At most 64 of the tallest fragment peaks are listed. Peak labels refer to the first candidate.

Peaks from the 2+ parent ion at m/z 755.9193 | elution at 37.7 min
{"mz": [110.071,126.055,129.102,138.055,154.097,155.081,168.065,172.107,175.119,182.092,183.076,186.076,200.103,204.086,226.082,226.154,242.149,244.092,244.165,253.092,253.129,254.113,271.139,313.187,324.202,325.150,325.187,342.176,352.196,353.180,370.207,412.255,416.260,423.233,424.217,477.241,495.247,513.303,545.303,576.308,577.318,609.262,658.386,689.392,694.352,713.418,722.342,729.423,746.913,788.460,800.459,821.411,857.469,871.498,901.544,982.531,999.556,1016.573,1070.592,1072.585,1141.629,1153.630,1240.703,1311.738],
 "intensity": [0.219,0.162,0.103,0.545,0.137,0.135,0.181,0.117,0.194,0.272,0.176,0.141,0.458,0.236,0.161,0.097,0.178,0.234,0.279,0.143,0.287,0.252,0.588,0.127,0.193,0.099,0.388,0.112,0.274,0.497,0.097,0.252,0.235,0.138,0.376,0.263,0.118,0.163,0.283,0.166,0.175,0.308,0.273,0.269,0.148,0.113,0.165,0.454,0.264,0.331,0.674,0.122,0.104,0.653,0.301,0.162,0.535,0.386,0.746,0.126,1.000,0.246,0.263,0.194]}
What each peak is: y11 1141.629; y10 1070.592; y7 800.459; y8 871.498; b3 271.139; y9 999.556; b4-NH3 353.180; b2 200.103; y6 729.423; b5-NH3 424.217; b3-H2O 253.129; y4 545.303; b4-H2O 352.196; y5 658.386; b2-H2O 182.092; prec-H2O++ 746.913; y12 1240.703; b3-NH3 254.113; y3 416.260; y13 1311.738; y1 175.119; int(QL) 242.149; b2-NH3 183.076; y9-NH3 982.531; b8-NH3 694.352; b5-H2O 423.233; int(AAVA) 313.187; a2 172.107; int(AAQA) 342.176; b4 370.207
Match: QAAVAAQAAALEQLR (confidence 0.99)
Formula: C64H111N21O21 | Calculated mass: 1509.8263 Da | Intensity explained: 59% | Bonds covered: 12 of 14 | From protein: AT-rich interactive domain-containing protein 3A (ARID3A, Q99856) | Order not fixed by the main ion series: Q1-A2, Q13-L14

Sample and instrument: Sample species: Homo sapiens. Peptide fragmentation: HCD.